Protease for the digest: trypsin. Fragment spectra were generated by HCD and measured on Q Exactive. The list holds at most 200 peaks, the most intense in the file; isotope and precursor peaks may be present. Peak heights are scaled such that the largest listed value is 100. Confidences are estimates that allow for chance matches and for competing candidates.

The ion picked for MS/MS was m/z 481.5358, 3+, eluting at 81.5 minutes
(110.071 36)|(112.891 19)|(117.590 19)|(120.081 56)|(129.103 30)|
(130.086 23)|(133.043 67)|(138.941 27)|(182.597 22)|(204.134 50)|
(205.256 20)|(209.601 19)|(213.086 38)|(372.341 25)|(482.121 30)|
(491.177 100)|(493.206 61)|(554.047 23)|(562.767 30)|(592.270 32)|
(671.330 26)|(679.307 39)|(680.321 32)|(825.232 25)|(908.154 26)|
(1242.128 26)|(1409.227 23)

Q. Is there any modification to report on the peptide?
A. Yes. Modification(s): carbamidomethylation on C6 and carbamidomethylation on C9.

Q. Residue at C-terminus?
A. Lysine, written K.

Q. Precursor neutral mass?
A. Applying (m/z − 1.00728) × 3 yields 1441.586 Da.

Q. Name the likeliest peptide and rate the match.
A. PDYDLC[+57.0215]SVC[+57.0215]EGK, probability 0.99

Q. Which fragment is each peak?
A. 491.177 b4, 133.043 immonium C(cam), 493.206 y4, 204.134 y2, 679.307 y6, 213.086 b2, 592.270 y5, 129.103 y1-H2O, 130.086 y1-NH3

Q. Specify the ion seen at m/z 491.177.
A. Ion: b4. m/z: 491.177. Corresponds to the first 4 residues (PDYD), charge 1+.

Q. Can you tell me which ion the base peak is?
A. m/z 491.177 is due to b4, that is, the first 4 residues (PDYD), charge 1+.